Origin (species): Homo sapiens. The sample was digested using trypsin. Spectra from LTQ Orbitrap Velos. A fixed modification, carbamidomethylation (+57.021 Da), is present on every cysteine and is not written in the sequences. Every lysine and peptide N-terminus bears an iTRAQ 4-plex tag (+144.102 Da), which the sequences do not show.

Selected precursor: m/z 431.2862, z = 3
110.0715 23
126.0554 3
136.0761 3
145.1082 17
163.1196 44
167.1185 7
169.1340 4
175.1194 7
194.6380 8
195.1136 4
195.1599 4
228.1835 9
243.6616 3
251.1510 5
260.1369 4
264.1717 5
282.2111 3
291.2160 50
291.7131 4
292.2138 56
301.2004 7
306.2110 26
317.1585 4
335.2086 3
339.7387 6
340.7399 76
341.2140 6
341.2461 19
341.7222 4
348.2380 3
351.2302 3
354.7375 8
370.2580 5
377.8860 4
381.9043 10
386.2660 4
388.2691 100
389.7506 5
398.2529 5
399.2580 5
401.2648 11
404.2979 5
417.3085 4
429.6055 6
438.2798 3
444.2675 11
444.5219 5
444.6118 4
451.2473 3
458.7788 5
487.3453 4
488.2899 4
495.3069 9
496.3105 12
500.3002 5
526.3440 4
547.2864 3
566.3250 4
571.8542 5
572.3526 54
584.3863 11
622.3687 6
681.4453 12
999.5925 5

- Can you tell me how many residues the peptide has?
  Peptide length = 8 residues.

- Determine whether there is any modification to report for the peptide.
  No reportable modification.

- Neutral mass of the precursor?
  By the relation M = (m/z − 1.00728) × 3, M is 1290.837 Da.

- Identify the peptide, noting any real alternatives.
  KPPPPVPK
P(correct): 0.99

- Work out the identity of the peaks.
  145.11: whole tag, 194.64: y2 2+, 291.22: y1, 306.21: b3 2+, 354.74: b4 2+, 370.26: y2-H2O, 388.27: y2, 389.75: y6 2+, 417.31: b1, 438.28: y7 2+, 488.29: PPPPV internal, 584.39: y4, 681.45: y5

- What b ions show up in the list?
  b1, b3 and b4.

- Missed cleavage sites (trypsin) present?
  The peptide contains none.